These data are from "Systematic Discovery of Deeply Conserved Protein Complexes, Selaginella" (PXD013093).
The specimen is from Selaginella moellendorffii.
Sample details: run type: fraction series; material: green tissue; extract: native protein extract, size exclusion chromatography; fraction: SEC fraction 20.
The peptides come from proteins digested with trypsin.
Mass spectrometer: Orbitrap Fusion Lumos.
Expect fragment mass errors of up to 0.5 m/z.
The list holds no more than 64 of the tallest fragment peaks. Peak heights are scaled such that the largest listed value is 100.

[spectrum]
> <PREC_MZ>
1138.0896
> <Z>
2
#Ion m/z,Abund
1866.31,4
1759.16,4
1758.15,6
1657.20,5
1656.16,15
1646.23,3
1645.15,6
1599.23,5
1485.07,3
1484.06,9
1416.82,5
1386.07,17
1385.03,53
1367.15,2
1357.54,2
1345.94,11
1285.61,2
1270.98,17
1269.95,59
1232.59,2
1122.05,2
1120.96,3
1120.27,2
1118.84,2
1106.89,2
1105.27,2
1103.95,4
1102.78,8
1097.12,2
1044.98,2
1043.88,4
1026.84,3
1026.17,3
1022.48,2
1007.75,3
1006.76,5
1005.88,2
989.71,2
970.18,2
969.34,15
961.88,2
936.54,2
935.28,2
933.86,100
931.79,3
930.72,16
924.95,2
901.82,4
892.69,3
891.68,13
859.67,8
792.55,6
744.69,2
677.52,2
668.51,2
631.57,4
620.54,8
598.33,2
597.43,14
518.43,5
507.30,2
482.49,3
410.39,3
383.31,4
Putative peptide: (-17.03)-QLNAPLGDVDPEIADIIELEK (almost certain, 99%)
Molecular formula: C101H163N23O36
Calculated mass: 2274.1631 Da
Precursor mass error: +0.7 ppm
Share of listed intensity explained: 83%
Measured neutral mass: 2274.165 Da
Order taken from the database: Q1-N3, P5-L6, P11-E12, E18-K21
Ion assignments:
ion	m/z
b4	410.39
y4	518.43
b6	620.54
y5	631.57
b7	677.52
y6	744.69
b8	792.55
y7	859.67
b9	891.68
b9+i	892.69
y8	930.72
y8+i	931.79
y17^2	933.86
y18^2	969.34
b10-NH3	989.71
b10	1006.76
b10+i	1007.75
y9-NH3	1026.84
y9	1043.88
y9+i	1044.98
y11	1269.95
y11+i	1270.98
b13	1345.94
y12	1385.03
y12+i	1386.07
b14	1416.82
y13	1484.06
y13+i	1485.07
y14	1599.23
b16	1645.15
b16+i	1646.23
y15	1656.16
y15+i	1657.20
b17	1758.15
b17+i	1759.16
y17	1866.31